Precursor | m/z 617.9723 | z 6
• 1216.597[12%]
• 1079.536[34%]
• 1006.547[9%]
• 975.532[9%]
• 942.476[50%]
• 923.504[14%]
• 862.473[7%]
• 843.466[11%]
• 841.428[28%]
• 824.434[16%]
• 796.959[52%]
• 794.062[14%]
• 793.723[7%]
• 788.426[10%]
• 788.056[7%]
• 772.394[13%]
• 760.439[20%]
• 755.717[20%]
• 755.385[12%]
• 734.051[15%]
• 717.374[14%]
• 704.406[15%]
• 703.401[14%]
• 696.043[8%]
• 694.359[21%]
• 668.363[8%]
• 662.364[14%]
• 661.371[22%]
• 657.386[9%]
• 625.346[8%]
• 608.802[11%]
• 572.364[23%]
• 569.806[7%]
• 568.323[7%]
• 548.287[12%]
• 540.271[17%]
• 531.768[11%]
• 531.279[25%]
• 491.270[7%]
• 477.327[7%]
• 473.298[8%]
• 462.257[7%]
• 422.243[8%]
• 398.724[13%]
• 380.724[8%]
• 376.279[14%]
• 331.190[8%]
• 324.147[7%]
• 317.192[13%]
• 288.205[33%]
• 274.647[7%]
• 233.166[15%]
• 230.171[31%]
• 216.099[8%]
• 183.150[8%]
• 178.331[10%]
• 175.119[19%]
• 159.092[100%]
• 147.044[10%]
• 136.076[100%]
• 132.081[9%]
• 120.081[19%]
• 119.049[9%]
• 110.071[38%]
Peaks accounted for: y1 (175.119); y2 (288.205); y5 (694.359); y6 (841.428); y7 (942.476); y8 (1079.536); y8^2 (540.271); y9 (1216.597); y9^2 (608.802); y15^3 (755.385); y16^3 (793.723); b8 (923.504); b8^2 (462.257); b10^2 (569.806); b9-H2O (1006.547); internal TN (216.099); internal WH (324.147); Imm-H (110.071); Imm-F (120.081); Imm-Y (136.076); Imm-W (159.092); intact tag (230.171); y15^3 iso1 (755.717); y16^3 iso1 (794.062)
ID: YPIEHGIITNWDDM[Oxidation]EK[TMT6plex]IWHHTFYNELR
How sure: moderate, 80%
Also possible: none of these [very weak, 20%]

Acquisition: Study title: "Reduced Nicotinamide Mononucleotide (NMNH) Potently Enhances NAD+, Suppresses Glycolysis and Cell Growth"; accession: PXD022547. This one is from Homo sapiens. Conditions of this sample: material: cultured cells. Enzyme: trypsin. Spectra were acquired by HCD fragmentation; the instrument was Orbitrap Fusion Lumos.